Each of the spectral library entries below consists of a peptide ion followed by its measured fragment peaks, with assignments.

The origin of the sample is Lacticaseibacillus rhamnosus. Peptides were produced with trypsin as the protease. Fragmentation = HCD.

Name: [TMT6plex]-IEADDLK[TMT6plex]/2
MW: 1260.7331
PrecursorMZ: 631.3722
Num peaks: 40
110.071 21
122.802 12
122.817 15
122.830 16
150.444 11
151.627 18
151.644 11
188.159 11
190.337 16
191.893 12
191.903 29
228.890 34
230.170 100 cleaved tag
250.602 11
250.633 13
250.648 29
315.259 21 a1
343.255 16 b1
345.197 14
376.277 33 y1
472.297 19 b2
487.279 26
489.361 34 y2
491.276 34
604.389 17 y3
619.400 13
622.877 14
658.366 15 b4
761.340 28
767.601 51
773.387 42 b5
790.453 16 y5
853.172 11
919.498 12 y6
1032.583 12
1049.140 11
1087.601 16
1090.603 10
1103.620 33
1104.624 74
ID confidence: 99%

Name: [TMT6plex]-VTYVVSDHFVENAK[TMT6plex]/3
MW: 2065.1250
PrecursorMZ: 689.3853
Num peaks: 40
110.071 100 immonium H
122.841 11
151.658 9
190.358 9
191.916 9
191.935 10
191.945 12
228.883 9
230.170 36 cleaved tag
248.628 10
250.663 8
250.690 11
250.707 10
376.277 25 y1
430.286 10 b2
447.314 19 y2
487.308 22
491.365 24
551.809 35
561.355 28 y3
565.806 56 b8^2
593.351 11 b3
625.345 12
625.846 13
639.339 23 b9^2
672.385 9 y4-18
680.904 9
692.417 34 b4
761.382 12
767.775 33
789.467 50 y5
791.485 17 b5
936.538 26 y6
955.510 9
993.546 66 b7
1160.147 9
1219.714 9
1220.703 29
1325.672 11
1353.604 11
ID confidence: 99%

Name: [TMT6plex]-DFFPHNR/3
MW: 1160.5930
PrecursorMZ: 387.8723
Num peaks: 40
110.072 17 immonium H
120.081 100 immonium F
122.822 27
122.840 16
150.371 14
151.631 20
155.954 12
175.119 44 y1
190.332 13
190.344 13
191.906 30
191.925 18
191.940 18
228.886 22
230.170 13 cleaved tag
248.603 13
250.648 24
250.676 20
250.699 18
262.140 17 y4^2
289.162 21 y2
341.200 14
345.197 57 b1
426.222 30 y3
464.270 36 a2
487.262 40
487.303 17
491.253 17
491.332 23
491.389 16
492.267 49 b2
523.273 49 y4
617.404 14
639.333 31 b3
761.370 34
761.448 13
767.537 17
767.696 58
767.790 15
1180.667 12
ID confidence: 99%

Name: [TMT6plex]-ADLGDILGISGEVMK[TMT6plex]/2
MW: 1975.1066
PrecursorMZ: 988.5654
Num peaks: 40
122.836 6
176.160 5
191.929 8
228.893 10
230.170 47 cleaved tag
273.212 9 a1
301.207 18 b1
376.276 42 y1
416.235 63 b2
507.317 31 y2
529.320 18 b3
586.341 10 b4
606.386 21 y3
701.368 100 b5
767.756 10
792.451 15 y5
814.453 27 b6
879.482 36 y6
927.538 33 b7
979.560 13 p-18^2
984.556 29 b8
992.564 11 y7
1049.588 37 y8
1097.644 21 b9
1162.671 22 y9
1184.676 6 b10
1275.754 30 y10
1370.730 12 b12
1371.745 13 b12 M+1
1390.773 6 y11
1447.808 8 y12
1448.805 12 y12 M+1
1469.817 10 b13
1470.801 7
1560.891 11 y13
1561.888 12 y13 M+1
1600.858 7 b14
1601.848 9
1817.986 14
1818.993 47
ID confidence: 99%

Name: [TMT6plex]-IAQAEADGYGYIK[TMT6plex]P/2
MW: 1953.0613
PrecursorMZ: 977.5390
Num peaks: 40
176.159 7
228.883 7
230.170 89 cleaved tag
250.689 6
315.259 19 a1
343.254 39 b1
414.292 26 b2
473.329 49 y2
491.364 8
542.349 29 b3
586.412 15 y3
613.387 16 b4
742.427 20 b5
761.441 7
767.705 8
806.500 14 y5
813.466 14 b6
906.008 17
911.521 12
920.007 100 b13^2
928.494 41 b7
929.015 13
929.510 24
968.532 9 p-18^2
969.036 12 p-17^2
985.519 8 b8
1026.582 37 y7
1141.613 10 y8
1148.584 10 b9
1205.603 10 b10
1212.646 10 y9
1341.684 15 y10
1368.664 21 b11
1412.726 10 y11
1481.752 20 b12
1498.772 7
1611.828 14 y13
1681.879 16
1795.941 13
1796.949 31
ID confidence: 99%